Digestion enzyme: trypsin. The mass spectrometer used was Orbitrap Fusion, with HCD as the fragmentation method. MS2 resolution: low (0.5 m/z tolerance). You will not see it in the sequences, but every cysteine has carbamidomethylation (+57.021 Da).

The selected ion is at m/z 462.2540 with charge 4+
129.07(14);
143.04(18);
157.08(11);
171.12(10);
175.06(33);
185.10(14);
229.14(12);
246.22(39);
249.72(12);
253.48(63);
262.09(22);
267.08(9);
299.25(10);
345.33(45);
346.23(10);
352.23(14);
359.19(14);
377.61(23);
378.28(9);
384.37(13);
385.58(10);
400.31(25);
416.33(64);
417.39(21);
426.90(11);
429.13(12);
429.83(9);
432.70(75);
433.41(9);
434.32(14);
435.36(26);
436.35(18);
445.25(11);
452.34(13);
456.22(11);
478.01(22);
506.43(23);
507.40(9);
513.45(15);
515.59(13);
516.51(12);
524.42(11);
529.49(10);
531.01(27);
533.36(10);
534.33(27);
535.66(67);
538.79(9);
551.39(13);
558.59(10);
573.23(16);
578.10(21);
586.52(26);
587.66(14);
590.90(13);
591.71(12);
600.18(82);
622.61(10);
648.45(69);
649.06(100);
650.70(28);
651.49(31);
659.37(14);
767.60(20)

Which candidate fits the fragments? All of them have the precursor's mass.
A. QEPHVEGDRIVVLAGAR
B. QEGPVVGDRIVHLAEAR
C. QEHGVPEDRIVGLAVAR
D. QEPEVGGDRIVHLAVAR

The peptide is QEHGVPEDRIVGLAVAR (C).

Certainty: firm
Explained peaks:
175.06 → y1
246.22 → y2
345.33 → y3
416.33 → y4
417.39 → y4 13C
432.70 → y12+++
452.34 → b4
529.49 → y5
533.36 → b5-H2O
535.66 → y10++
551.39 → b5
586.52 → y6
600.18 → y11++
648.45 → y12++ or b6
659.37 → b12++